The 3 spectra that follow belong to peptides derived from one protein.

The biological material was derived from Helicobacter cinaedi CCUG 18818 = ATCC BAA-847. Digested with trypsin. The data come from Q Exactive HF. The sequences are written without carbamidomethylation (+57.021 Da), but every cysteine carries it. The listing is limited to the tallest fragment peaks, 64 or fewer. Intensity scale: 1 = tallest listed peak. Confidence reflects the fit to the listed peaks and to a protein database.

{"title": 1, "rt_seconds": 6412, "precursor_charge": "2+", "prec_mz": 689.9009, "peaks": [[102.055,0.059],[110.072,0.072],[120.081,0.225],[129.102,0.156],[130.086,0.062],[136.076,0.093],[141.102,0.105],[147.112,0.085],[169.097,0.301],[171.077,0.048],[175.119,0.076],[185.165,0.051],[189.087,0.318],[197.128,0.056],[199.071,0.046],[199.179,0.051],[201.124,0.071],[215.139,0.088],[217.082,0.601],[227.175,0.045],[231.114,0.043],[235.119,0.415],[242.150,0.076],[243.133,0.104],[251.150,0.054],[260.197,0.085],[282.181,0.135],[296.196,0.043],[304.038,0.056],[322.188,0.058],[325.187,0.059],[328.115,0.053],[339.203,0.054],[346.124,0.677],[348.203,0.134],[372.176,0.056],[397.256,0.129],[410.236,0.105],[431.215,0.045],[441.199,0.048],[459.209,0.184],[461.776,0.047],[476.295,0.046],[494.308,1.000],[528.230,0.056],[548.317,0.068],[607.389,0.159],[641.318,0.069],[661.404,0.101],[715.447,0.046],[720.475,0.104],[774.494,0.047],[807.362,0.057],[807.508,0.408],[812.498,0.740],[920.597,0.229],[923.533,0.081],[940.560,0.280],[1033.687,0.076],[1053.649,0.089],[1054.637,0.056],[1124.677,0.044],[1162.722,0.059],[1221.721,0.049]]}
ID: SEELLSIIPHIK
How sure: 99%
Ions assigned:
  494.308 y4
  346.124 b3
  217.082 b2
  235.119 internal PH
  807.508 y7
  189.087 a2
  920.597 y8
  459.209 b4
  607.389 y5
  129.102 y1-H2O
  348.203 internal IPH
  397.256 y3
  720.475 y6
  243.133 internal EL
  215.139 internal EL-CO
  260.197 y2
  147.112 y1
  110.072 imm(H)
  201.124 internal LS
  641.318 b6-H2O
  130.086 y1-NH3
  102.055 imm(E)
  1162.722 y10
  372.176 internal EEL
  251.150 internal HI
  328.115 b3-H2O
  199.179 internal LL-CO
  441.199 b4-H2O
  199.071 b2-H2O
  476.295 y4-H2O
  227.175 internal LL
  431.215 a4

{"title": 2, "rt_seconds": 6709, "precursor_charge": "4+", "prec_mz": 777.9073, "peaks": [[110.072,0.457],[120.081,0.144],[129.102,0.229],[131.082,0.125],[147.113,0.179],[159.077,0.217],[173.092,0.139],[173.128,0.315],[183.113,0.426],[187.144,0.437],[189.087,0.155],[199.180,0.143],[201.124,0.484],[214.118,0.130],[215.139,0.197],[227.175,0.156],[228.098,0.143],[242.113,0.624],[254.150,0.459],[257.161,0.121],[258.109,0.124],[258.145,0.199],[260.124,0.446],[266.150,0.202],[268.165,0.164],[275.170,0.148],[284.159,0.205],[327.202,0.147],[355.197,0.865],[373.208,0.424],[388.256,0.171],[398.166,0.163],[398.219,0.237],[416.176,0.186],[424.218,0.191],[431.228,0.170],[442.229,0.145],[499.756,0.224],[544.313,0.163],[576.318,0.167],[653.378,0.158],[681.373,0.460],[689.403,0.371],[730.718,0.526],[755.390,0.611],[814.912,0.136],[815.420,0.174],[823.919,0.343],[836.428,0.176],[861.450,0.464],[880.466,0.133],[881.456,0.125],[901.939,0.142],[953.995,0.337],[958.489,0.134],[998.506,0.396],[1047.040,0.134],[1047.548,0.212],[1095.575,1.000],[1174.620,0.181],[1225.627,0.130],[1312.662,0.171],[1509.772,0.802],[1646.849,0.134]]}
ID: ISATLSSTGTPSVFLHPTEALHGDLGMLQK
How sure: 99%
Ions assigned:
  1095.575 y20++
  355.197 b4-H2O
  1509.772 y14
  242.113 internal SAT-H2O
  755.390 y14++
  730.718 y20+++
  201.124 b2
  861.450 y8
  681.373 internal PSVFLH
  254.150 b3-H2O
  110.072 imm(H)
  260.124 internal SAT
  187.144 internal TL-CO
  183.113 b2-H2O
  373.208 b4
  998.506 y9
  689.403 y6
  823.919 y15++
  953.995 y17++
  173.128 a2
  398.219 internal FLH
  129.102 y1-H2O
  499.756 y9++
  159.077 internal SA
  1047.548 y19++ isotope
  284.159 internal PSV
  266.150 internal PSV-H2O
  258.145 y2-NH3
  215.139 internal TL
  147.113 y1
  815.420 y15-H2O++ isotope
  388.256 y3
  431.228 y8++
  576.318 y5
  544.313 internal PSVFL
  189.087 internal ST
  275.170 y2
  120.081 imm(F)
  173.092 internal AT
  814.912 y15-H2O++
  1047.040 y19++
  880.466 y16++
  131.082 internal SA-CO
  257.161 y2-H2O

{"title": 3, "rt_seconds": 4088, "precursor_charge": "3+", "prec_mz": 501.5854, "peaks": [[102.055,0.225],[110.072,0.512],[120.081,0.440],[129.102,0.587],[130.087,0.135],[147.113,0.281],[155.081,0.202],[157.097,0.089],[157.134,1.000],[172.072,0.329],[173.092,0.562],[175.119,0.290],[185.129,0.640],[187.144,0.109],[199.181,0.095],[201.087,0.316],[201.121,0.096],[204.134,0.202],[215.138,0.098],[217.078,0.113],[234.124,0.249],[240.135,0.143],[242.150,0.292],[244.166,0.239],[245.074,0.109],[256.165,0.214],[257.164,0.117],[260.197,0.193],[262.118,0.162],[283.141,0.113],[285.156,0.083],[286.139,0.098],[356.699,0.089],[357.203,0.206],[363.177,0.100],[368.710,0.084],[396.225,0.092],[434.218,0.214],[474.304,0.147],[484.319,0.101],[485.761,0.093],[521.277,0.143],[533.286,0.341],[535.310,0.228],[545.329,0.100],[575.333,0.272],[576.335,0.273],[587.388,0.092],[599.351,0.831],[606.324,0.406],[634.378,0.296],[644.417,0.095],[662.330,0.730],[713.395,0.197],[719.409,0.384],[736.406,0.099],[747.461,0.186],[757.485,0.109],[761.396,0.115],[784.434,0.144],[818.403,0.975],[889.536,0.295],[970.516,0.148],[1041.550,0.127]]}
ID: AENFASFHPGGALGK
How sure: 99%
Ions assigned:
  599.351 y7
  129.102 y1-H2O
  173.092 a2
  110.072 imm(H)
  120.081 imm(F)
  201.087 b2
  147.113 y1
  102.055 imm(E)
  204.134 y2
  970.516 y10
  521.277 y11++
  130.087 y1-NH3
  1041.550 y11
  283.141 internal PGGA
  736.406 y8
  485.761 y10++
  396.225 internal PGGAL
  368.710 y8++
Probable second peptide in the scan: ALGVEVAGMR, 2+, precursor 501.77. Ions: y1 175.119, b2 185.129, b3 242.150, y4 434.218, y5 533.286, y6 662.330, y7 761.396

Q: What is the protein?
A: Arabinose 5-phosphate isomerase (kdsD, A0AAI8QHB8).

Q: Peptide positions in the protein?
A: ISATLSSTGTPSVFLHPTEALHGDLGMLQK (62-91), SEELLSIIPHIK (104-115), AENFASFHPGGALGK (181-195).

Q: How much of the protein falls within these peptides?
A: Covered residues: 57/323 (18%).